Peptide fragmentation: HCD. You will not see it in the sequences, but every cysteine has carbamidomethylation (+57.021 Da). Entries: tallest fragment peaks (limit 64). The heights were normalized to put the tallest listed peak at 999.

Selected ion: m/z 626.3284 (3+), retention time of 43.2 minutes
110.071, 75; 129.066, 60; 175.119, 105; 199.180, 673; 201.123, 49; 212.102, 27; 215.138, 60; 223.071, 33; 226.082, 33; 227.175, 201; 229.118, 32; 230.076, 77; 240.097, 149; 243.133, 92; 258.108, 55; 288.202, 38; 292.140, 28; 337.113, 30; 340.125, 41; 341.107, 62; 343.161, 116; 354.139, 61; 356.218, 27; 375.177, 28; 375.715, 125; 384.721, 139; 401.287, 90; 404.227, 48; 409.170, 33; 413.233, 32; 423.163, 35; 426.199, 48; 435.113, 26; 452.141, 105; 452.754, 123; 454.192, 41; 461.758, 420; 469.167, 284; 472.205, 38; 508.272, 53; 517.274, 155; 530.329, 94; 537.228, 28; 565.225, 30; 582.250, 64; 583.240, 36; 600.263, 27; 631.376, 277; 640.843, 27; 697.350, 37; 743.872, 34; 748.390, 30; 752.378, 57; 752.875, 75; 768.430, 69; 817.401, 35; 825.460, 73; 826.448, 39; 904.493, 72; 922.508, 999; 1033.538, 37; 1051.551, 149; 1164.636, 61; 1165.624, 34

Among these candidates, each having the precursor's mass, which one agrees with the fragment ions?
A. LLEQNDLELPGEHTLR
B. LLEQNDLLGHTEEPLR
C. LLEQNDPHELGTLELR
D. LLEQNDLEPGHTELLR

D fits best. Matching b and y ions: 10 for A, 7 for B, 8 for C and 16 for D.

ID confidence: high
Peak labels: 175.119 (y1) | 288.202 (y2) | 401.287 (y3) | 530.329 (y4) | 631.376 (y5) | 768.430 (y6) | 384.721 (y6^2+) | 825.460 (y7) | 413.233 (y7^2+) | 922.508 (y8) | 461.758 (y8^2+) | 1051.551 (y9) | 1164.636 (y10) | 697.350 (y12^2+) | 227.175 (b2) | 356.218 (b3) | 375.715 (y6-H2O^2+) | 404.227 (y7-H2O^2+) | 904.493 (y8-H2O) | 452.754 (y8-H2O^2+) | 1033.538 (y9-H2O) | 517.274 (y9-H2O^2+) | 752.378 (y13-H2O^2+) | 752.875 (y13-NH3^2+) | 817.401 (y14-NH3^2+) | 199.180 (a2) | 201.123 (internal-DL-CO) | 215.138 (internal-LE-CO) | 229.118 (internal-DL) | 230.076 (internal-ND) | 240.097 (internal-EQ-H2O) | 243.133 (internal-LE) | 258.108 (internal-EQ) | 292.140 (internal-PGH) | 343.161 (internal-NDL) | 472.205 (internal-NDLE) | 110.071 (immonium H)